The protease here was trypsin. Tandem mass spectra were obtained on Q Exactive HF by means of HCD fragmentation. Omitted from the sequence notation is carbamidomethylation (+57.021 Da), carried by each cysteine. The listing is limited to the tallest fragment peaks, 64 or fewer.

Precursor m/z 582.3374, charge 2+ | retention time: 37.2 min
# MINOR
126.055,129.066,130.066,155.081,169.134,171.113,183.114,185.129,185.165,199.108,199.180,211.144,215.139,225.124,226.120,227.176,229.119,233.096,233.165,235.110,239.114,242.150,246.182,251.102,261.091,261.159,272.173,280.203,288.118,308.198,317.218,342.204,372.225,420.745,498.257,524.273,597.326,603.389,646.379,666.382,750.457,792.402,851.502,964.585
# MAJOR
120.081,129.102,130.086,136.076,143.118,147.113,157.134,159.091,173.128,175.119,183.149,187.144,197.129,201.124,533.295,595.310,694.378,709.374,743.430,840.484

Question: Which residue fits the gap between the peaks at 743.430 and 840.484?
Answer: The difference is 97.054, which corresponds to proline (P), residue mass 97.053.

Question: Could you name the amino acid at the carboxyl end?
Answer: Lysine (K)

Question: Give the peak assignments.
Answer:
| m/z | ion |
|---|---|
| 147.113 | y1 +K |
| 246.182 | y2 +V |
| 317.218 | y3 +A |
| 533.295 | y5 +SE |
| 646.379 | y6 +L |
| 743.430 | y7 +P |
| 840.484 | y8 +P |
| 420.745 | y8++ |
| 225.124 | b2 +(pyro)-QI |
| 129.102 | y1-H2O |
| 130.086 | y1-NH3 |
| 197.129 | a2 |
| 288.118 | internal SEA |
| 308.198 | internal PPL |
| 498.257 | internal PLSEA |
| 524.273 | internal PPLSE |
| 595.310 | internal PPLSEA |
| 597.326 | internal PLSEAV |

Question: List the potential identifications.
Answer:
- (pyro)-QIVPPLSEAVK: very strong

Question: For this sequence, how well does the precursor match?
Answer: The calculated m/z equals 582.3372; accordingly, the error equals +0.4 ppm.

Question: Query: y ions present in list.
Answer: y1, y2, y3, y5, y6, y7 and y8.